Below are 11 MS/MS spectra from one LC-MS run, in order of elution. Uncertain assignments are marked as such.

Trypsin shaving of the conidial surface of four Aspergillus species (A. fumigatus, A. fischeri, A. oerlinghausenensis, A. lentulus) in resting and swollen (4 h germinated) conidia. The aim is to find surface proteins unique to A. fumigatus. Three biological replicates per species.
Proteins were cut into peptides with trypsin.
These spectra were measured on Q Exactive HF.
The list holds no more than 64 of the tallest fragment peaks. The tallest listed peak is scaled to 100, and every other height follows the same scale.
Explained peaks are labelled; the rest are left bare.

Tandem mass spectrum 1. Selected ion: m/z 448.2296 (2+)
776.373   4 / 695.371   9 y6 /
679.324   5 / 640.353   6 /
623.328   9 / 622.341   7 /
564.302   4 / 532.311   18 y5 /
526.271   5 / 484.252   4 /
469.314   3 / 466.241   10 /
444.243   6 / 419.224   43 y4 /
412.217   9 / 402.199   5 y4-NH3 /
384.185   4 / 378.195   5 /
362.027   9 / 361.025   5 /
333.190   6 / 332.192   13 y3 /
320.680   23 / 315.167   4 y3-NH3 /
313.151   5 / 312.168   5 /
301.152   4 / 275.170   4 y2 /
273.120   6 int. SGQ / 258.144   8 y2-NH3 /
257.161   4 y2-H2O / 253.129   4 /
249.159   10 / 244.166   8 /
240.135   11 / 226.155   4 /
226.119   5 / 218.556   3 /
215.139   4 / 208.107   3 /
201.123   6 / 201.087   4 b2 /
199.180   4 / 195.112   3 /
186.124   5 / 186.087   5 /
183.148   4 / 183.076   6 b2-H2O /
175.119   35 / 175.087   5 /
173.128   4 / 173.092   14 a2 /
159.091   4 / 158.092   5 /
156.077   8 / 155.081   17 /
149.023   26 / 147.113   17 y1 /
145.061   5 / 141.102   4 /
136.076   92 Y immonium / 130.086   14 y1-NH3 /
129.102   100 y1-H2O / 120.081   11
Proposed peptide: EAYLSGQK (secure)
Precursor error: -0.1 ppm
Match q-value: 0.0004

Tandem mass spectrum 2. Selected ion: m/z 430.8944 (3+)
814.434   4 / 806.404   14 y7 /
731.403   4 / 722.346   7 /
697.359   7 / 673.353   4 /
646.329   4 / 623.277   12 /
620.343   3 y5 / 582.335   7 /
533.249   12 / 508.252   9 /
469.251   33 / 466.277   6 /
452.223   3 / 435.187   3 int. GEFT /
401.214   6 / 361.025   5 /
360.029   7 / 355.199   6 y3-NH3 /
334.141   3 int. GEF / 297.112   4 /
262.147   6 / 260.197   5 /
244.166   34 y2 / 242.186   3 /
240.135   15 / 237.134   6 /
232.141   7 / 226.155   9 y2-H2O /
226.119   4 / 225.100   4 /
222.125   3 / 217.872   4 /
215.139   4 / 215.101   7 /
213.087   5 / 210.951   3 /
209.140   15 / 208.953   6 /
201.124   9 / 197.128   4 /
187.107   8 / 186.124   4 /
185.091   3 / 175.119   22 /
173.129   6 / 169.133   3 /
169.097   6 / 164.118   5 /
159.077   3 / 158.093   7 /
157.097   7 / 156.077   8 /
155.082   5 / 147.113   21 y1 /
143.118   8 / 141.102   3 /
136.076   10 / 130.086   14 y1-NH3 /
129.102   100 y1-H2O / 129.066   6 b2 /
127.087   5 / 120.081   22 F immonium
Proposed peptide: AGVEKGEFTQPK (probable)
Precursor error: -0.2 ppm
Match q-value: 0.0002

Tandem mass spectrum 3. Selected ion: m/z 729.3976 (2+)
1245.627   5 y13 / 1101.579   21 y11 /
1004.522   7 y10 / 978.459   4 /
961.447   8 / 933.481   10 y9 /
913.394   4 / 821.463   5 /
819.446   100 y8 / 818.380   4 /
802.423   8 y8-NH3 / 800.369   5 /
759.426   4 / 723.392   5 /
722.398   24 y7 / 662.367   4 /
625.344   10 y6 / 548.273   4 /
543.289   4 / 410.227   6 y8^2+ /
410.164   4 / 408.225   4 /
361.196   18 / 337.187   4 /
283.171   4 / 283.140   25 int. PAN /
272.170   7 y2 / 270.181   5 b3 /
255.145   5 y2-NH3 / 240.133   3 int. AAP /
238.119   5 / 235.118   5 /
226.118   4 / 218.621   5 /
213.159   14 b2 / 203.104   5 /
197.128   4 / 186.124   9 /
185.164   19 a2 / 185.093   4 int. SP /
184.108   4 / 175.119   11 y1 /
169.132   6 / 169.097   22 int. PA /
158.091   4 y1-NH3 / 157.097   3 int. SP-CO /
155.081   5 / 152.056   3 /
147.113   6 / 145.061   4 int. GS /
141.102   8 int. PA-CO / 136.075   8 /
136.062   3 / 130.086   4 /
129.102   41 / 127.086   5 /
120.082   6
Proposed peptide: VLGSPANPPPNAAPR (secure)
Precursor error: +1.4 ppm
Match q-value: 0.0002

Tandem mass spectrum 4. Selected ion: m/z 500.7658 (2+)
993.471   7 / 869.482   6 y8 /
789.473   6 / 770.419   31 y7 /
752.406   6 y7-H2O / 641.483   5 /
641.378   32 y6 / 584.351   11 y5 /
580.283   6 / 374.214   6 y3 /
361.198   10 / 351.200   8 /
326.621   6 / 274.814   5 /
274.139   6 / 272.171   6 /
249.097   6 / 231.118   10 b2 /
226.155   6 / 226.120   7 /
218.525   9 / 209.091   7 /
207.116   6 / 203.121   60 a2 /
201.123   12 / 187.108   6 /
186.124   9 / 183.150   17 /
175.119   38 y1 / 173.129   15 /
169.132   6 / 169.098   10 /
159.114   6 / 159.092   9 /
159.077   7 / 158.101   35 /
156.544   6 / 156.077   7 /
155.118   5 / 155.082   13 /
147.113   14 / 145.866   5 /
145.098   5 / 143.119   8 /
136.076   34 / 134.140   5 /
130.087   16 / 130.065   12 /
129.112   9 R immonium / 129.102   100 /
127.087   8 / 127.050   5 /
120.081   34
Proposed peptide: MVEGPIQAR (secure)
Precursor error: -0.1 ppm
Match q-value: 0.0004

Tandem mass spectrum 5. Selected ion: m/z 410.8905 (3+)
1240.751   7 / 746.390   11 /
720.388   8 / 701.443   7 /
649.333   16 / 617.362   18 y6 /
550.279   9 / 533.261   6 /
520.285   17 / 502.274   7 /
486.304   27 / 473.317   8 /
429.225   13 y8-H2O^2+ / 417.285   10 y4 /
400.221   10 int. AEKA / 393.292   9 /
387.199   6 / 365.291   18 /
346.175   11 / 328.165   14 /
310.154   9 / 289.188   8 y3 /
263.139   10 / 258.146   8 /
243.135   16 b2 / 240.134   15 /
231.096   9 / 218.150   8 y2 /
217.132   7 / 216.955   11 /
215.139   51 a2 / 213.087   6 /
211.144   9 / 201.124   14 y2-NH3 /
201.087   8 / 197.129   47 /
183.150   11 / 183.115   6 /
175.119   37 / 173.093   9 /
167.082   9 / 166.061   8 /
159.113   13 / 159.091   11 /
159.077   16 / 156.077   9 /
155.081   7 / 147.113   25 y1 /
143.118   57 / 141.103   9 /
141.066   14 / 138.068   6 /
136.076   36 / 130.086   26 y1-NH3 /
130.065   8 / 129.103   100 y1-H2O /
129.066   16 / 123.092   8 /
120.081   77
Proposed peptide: ELLEEAEKAAK (secure)
Precursor error: -0.5 ppm
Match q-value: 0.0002

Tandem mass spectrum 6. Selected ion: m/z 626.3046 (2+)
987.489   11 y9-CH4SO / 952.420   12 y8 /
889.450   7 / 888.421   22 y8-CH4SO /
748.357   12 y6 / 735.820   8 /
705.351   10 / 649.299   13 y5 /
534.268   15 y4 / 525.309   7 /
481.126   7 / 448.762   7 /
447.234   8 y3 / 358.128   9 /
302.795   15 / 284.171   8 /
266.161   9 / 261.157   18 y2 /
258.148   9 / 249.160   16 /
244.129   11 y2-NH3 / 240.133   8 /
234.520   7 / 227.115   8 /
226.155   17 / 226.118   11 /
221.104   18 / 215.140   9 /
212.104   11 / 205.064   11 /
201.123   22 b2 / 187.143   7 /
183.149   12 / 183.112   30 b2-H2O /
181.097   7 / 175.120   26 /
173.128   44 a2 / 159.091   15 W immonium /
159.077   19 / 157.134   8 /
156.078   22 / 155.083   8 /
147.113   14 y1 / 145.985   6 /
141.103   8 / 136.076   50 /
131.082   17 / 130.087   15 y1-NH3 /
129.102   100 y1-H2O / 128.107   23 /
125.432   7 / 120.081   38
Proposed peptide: VTVGM[Oxidation]VDSWNK (secure)
Precursor error: -1.5 ppm
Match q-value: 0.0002

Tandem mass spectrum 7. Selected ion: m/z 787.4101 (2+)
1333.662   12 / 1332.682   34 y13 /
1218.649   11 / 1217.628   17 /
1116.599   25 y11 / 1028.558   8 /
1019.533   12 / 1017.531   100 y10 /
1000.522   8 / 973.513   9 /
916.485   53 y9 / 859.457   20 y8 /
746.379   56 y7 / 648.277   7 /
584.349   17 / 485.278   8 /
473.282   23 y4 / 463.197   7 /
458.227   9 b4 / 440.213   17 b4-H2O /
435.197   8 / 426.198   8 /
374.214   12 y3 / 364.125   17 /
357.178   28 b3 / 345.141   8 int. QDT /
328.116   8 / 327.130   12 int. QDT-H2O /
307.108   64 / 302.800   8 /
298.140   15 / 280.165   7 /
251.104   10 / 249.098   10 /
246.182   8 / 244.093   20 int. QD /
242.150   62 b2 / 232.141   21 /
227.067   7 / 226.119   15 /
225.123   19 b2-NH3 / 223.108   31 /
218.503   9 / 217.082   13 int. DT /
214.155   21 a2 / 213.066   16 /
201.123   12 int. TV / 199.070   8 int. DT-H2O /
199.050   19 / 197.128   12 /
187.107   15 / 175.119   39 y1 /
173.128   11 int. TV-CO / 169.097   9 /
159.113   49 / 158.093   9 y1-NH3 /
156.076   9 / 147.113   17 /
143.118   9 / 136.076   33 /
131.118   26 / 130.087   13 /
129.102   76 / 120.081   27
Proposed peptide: LQDTVTGLGSEVAQR (secure)
Precursor error: -3.2 ppm
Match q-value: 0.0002

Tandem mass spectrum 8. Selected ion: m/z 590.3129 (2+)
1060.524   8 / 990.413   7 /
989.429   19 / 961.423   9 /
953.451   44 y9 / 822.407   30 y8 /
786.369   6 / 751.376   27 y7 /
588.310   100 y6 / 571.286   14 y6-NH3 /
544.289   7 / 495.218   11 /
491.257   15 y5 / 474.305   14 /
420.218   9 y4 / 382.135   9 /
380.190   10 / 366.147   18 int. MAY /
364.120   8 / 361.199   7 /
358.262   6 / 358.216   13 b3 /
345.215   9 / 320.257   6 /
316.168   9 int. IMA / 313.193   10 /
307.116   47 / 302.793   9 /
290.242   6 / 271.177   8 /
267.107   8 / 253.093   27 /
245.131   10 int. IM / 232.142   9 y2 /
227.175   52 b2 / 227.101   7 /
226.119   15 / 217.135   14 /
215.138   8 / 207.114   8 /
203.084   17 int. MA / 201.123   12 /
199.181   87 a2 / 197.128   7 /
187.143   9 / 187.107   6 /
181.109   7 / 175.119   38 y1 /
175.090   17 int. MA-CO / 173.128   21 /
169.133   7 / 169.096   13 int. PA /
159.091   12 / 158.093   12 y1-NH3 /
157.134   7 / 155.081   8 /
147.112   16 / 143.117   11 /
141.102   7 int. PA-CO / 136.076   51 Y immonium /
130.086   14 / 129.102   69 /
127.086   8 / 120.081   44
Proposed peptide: LIMAYPASTGR (secure)
Precursor error: -0.5 ppm
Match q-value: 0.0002

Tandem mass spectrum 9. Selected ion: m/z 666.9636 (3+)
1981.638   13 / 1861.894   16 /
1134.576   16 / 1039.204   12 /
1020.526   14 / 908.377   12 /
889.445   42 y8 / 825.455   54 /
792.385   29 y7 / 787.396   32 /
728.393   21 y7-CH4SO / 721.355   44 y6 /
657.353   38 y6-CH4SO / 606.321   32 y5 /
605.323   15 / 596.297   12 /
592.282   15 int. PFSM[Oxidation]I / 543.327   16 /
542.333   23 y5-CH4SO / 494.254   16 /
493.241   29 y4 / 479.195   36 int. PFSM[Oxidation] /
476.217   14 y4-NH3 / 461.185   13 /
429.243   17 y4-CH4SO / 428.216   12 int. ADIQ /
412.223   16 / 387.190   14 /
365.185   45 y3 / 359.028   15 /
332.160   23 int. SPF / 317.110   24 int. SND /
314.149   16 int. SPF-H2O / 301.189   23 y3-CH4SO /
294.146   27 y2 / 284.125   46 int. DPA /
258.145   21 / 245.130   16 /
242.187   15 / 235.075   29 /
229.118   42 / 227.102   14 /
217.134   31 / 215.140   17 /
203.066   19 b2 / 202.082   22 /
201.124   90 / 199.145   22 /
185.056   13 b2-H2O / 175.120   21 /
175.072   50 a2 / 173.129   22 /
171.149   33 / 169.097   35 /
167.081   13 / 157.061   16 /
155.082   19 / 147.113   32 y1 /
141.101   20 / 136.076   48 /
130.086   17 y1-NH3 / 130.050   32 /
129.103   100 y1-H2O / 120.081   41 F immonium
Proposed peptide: DSPFSM[Oxidation]ISNDPADIQAM[Oxidation]K (secure)
Precursor error: -1.0 ppm
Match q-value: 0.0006

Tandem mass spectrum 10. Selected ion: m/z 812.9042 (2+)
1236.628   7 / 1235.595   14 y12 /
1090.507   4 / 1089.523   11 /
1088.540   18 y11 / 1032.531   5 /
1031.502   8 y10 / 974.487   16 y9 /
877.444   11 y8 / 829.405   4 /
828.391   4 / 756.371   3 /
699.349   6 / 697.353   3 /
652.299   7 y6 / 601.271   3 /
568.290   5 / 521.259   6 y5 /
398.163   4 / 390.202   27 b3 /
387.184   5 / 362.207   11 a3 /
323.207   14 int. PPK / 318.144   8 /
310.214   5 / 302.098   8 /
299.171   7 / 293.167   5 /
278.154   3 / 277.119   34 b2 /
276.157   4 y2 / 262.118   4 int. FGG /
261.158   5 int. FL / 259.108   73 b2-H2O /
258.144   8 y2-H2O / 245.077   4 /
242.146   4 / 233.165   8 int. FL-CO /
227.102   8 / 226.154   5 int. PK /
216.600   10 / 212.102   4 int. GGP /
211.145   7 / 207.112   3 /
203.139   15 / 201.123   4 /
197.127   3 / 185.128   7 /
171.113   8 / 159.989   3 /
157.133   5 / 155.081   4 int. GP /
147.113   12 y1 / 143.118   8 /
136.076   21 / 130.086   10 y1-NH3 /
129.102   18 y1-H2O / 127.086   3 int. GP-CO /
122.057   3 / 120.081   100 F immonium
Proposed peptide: [Acetyl]-SFLFGGPPKMSSAEK (secure)
Precursor error: -1.7 ppm
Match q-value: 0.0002

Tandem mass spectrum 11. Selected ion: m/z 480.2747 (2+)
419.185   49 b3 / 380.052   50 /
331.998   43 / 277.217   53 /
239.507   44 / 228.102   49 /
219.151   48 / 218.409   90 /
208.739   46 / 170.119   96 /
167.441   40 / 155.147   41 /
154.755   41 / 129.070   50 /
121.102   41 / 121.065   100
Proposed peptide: [Acetyl]-NVYRIPR (uncertain)